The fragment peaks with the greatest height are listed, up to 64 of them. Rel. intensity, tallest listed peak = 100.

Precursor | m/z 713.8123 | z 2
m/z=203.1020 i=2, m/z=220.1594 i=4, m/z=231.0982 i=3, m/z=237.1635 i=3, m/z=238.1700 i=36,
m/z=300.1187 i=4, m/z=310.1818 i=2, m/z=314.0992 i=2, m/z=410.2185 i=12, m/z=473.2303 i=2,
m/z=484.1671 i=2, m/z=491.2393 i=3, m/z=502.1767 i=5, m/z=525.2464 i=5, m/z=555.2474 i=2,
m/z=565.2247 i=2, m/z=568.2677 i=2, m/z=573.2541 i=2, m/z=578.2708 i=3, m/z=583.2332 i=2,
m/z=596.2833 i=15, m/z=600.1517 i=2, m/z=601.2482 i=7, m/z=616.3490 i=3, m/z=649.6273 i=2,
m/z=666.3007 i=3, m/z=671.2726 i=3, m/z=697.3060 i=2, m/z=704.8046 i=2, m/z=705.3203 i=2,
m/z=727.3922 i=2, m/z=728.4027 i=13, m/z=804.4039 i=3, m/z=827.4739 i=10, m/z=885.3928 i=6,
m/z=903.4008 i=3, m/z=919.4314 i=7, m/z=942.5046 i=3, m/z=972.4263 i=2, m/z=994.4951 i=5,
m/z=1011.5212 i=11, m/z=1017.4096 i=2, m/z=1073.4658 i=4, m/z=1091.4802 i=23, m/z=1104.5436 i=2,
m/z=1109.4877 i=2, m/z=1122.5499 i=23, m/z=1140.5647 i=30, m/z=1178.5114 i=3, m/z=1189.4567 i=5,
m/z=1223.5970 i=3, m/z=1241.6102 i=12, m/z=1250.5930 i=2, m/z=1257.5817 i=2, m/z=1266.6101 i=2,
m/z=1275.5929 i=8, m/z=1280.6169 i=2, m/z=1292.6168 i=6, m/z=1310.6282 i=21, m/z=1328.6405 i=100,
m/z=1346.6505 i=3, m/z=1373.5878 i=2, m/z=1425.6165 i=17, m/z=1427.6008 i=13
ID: STES(ph)DVK(+4)ADGDSK(+4) 0.98
Modified residues: phosphorylation on S4, a SILAC label on K7 and a SILAC label on K13 | Elemental formula: C52H80[2H]8N15O29P | Bond coverage: 8 of 12 | Source protein: Ribosomal biogenesis protein LAS1L (LAS1L, Q9Y4W2) | Species: Homo sapiens | Measured neutral mass: 1425.610 Da | Order not fixed by the main ion series: S1-E3, G10-D11, S12-K13
Peak labels:
203.1020 internal TE-CO
220.1594 y2-H2O
231.0982 internal TE
238.1700 y2
300.1187 b3-H2O
410.2185 y4
502.1767 b5-H3PO4
525.2464 y5
555.2474 y10 2+
578.2708 y6-H2O
596.2833 y6
600.1517 b5
601.2482 b6-H3PO4
704.8046 precursor-H2O 2+
728.4027 y7
804.4039 b8-H3PO4
827.4739 y8
919.4314 b9-H3PO4
942.5046 y9
1011.5212 y10-H3PO4
1017.4096 b9
1091.4802 b11-H3PO4
1109.4877 y10
1140.5647 y11-H3PO4
1178.5114 b12-H3PO4
1189.4567 b11
1241.6102 y12-H3PO4

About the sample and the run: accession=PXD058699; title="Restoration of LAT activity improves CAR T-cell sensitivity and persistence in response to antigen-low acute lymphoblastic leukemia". Species of origin: Homo sapiens. Enzymatic digestion was performed using trypsin. The instrument in this experiment was Q Exactive HF-X. Processing: isotope clusters collapsed and converted to charge 1; other peaks left as measured.